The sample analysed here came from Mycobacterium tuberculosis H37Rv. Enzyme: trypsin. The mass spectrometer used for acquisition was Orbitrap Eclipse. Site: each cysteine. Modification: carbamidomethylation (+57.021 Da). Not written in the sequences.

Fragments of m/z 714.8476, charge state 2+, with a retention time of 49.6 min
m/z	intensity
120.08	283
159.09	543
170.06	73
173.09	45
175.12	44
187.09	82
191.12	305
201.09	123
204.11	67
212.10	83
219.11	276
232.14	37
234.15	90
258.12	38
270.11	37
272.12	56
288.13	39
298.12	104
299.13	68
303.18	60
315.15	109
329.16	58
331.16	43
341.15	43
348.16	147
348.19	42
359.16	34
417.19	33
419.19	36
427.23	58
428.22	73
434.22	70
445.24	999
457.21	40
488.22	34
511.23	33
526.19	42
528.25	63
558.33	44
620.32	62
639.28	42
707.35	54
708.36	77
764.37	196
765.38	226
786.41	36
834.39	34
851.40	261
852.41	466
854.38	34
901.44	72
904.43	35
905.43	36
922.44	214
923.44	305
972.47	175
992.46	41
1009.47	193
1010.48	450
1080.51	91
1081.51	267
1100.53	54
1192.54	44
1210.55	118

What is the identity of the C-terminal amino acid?
K = lysine.

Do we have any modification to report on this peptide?
No.

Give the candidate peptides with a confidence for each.
AAWQADNNIPNSK 0.99

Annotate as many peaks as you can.
* 159.09 = imm(W)
* 234.15 = y2
* 299.13 = internal PNS
* 329.16 = b3
* 331.16 = y3-17
* 348.19 = y3
* 427.23 = y4-18
* 428.22 = y4-17
* 445.24 = y4
* 511.23 = b5-17
* 528.25 = b5
* 558.33 = y5
* 786.41 = y7
* 901.44 = y8
* 972.47 = y9
* 1081.51 = b10
* 1100.53 = y10
Probably co-isolated: FAEASASGSSVMAGR (2+, m/z 714.33): y1 175.12, b2 219.11, y2 232.14, y3 303.18, b3 348.16, b4 419.19, y4 434.22, y6 620.32, y7 707.35, y8 764.37, y9 851.40, y10 922.44, y11 1009.47, y12 1080.51